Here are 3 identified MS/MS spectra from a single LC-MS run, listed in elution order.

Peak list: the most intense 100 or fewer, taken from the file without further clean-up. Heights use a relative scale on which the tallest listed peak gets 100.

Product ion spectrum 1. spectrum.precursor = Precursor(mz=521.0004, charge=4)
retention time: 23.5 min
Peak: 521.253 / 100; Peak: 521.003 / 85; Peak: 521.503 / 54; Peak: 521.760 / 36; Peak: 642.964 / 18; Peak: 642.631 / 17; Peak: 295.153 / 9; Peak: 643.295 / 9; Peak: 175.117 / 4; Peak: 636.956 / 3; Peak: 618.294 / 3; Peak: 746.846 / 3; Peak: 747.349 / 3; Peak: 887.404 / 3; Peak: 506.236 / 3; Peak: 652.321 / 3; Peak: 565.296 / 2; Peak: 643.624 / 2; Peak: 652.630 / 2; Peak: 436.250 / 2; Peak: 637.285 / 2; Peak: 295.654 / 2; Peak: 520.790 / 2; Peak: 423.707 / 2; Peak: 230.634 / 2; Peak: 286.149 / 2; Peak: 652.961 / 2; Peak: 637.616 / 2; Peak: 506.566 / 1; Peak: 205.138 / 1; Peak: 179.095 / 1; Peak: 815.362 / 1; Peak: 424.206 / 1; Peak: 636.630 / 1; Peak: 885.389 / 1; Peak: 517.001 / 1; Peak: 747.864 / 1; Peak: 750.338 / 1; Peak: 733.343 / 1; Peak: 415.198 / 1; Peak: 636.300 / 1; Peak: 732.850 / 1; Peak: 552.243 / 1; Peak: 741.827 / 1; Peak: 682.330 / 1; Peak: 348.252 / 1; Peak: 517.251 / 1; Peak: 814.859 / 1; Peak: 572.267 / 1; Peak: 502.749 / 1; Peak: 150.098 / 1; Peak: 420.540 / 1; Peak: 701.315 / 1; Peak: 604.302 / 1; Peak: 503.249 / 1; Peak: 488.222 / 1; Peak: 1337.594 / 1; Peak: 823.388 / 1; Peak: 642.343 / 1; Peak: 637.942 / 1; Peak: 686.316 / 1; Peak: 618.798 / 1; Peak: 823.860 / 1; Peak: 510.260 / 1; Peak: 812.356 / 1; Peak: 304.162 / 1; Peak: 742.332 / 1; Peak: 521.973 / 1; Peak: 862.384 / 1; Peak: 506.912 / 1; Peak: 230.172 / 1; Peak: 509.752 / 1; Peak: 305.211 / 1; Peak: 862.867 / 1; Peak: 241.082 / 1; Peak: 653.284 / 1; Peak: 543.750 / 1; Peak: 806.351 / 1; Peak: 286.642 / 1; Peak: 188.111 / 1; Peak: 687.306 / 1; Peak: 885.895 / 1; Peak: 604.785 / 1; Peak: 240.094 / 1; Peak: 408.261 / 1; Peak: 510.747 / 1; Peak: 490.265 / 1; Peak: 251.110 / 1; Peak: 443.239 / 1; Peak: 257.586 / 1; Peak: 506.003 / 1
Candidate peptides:
1. [+304.2071]-MEQERQEQEERER - 0.99
Error: -9.8 ppm
Explained intensity: 70%
Neutral mass: 2079.972 Da
Identified fragments:
y1: 175.12
y3²⁺: 230.63
y2-H2O: 286.15
y4-NH3²⁺: 286.64
y4²⁺: 295.15
y4²⁺ iso1: 295.65
y2: 304.16
intact tag: 305.21
a1: 408.26
y6-NH3²⁺: 415.20
y9³⁺: 420.54
y6²⁺: 423.71
y6²⁺ iso1: 424.21
b1: 436.25
y3-NH3: 443.24
y7²⁺: 488.22
y11³⁺: 506.24
y11³⁺ iso1: 506.57
parent⁴⁺: 521.00
parent⁴⁺ iso1: 521.25
parent⁴⁺ iso2: 521.50
y8-NH3²⁺: 543.75
y8²⁺: 552.24
b2: 565.30
y4-NH3: 572.27
b7²⁺: 618.29
b7²⁺ iso1: 618.80
b12³⁺: 636.30
b12³⁺ iso1: 636.63
b8²⁺: 682.33
y10-NH3²⁺: 686.32
y5-NH3: 701.32
b9²⁺: 746.85
b9²⁺ iso1: 747.35
y11-NH3²⁺: 750.34
y12-NH3²⁺: 814.86
y12-NH3²⁺ iso1: 815.36
y12²⁺: 823.39

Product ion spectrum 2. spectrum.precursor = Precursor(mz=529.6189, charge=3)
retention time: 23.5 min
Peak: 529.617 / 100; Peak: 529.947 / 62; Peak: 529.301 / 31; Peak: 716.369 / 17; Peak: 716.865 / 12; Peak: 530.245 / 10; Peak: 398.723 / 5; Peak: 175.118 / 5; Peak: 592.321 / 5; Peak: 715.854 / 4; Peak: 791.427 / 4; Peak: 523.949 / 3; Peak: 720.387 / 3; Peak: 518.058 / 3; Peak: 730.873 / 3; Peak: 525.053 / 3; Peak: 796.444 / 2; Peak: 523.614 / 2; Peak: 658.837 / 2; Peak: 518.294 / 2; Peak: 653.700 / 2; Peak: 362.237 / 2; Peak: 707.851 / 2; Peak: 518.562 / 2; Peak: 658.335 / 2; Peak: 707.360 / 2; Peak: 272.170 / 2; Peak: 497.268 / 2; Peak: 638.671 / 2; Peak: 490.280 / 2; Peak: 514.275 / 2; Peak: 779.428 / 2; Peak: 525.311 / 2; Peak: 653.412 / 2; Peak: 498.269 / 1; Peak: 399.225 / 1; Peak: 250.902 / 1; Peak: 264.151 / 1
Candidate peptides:
1. [+304.2071]-TGEQAPSSPPRR - 0.90
Error: -9.3 ppm
Explained intensity: 10%
Neutral mass: 1585.835 Da
Identified fragments:
y1: 175.12
y7²⁺: 398.72
y7²⁺ iso1: 399.23
parent-H2O³⁺: 523.61
parent-NH3³⁺: 523.95
b3: 592.32
b4: 720.39
y7-NH3: 779.43
b5: 791.43
y7: 796.44

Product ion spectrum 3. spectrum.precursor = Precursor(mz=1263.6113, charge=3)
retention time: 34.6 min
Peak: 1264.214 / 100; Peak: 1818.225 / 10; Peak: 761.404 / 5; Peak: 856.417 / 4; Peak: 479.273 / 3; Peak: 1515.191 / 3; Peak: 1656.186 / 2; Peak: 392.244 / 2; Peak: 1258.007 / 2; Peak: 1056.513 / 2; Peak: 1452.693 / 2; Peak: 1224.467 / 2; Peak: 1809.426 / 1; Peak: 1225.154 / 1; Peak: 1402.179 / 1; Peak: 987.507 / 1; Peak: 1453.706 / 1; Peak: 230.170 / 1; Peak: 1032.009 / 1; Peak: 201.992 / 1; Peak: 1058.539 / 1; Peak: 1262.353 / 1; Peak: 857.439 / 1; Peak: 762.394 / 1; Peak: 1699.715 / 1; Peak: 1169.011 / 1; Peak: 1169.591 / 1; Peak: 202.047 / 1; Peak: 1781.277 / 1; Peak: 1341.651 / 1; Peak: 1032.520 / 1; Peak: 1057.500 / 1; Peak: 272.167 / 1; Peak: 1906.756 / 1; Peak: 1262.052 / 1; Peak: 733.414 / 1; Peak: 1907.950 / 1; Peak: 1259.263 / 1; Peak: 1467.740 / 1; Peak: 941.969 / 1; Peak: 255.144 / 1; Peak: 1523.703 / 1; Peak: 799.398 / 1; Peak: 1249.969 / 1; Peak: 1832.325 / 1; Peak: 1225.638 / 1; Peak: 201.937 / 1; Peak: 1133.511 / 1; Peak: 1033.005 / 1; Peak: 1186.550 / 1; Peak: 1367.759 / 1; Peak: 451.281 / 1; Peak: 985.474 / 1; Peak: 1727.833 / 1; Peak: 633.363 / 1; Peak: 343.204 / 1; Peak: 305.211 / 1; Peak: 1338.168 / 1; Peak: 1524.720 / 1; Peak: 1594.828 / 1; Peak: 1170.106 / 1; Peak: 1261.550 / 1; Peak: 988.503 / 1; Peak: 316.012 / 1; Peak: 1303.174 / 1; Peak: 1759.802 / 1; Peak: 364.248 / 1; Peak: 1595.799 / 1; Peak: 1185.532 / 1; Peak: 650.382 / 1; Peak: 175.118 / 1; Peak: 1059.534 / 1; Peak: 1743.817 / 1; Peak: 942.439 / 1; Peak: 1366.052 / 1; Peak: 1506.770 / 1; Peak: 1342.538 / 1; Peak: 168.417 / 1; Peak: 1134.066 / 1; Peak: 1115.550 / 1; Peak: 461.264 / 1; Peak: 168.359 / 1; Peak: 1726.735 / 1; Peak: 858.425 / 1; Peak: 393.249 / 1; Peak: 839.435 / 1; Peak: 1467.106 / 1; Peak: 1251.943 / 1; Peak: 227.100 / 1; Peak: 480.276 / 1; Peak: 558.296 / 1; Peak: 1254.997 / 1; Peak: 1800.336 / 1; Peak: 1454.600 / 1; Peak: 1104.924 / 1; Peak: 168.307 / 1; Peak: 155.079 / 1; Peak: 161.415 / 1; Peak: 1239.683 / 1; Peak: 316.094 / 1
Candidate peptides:
1. [+304.2071]-SSPGQPEAGPEGAQERPSQAAPAVEAEGPGSSQAPR - 0.99
Error: -5.3 ppm
Explained intensity: 17%
Organism: Homo sapiens
Neutral mass: 3787.812 Da
Identified fragments:
y1: 175.12
y2-NH3: 255.14
y2: 272.17
intact tag: 305.21
y3: 343.20
a1: 364.25
b1: 392.24
b1 iso1: 393.25
a2: 451.28
b2-H2O: 461.26
b2: 479.27
b2 iso1: 480.28
y5: 558.30
b4: 633.36
a5: 733.41
b5: 761.40
y8: 799.40
y9: 856.42
b16²⁺: 941.97
y10: 985.47
b7: 987.51
b7 iso1: 988.50
y21²⁺: 1032.01
y21²⁺ iso1: 1032.52
y11: 1056.51
b8: 1058.54
b8 iso1: 1059.53
b9: 1115.55
y12: 1185.53
b11: 1341.65
y15: 1452.69
y15 iso1: 1453.71

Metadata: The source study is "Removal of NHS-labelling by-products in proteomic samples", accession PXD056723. The study's record names Homo sapiens and Bos taurus. Conditions of this sample: strain: Expi293; material: cell line tryptic peptides; treatment: Tris quench. The peptides come from proteins digested with trypsin. Run on Orbitrap Ascend, fragmented with HCD.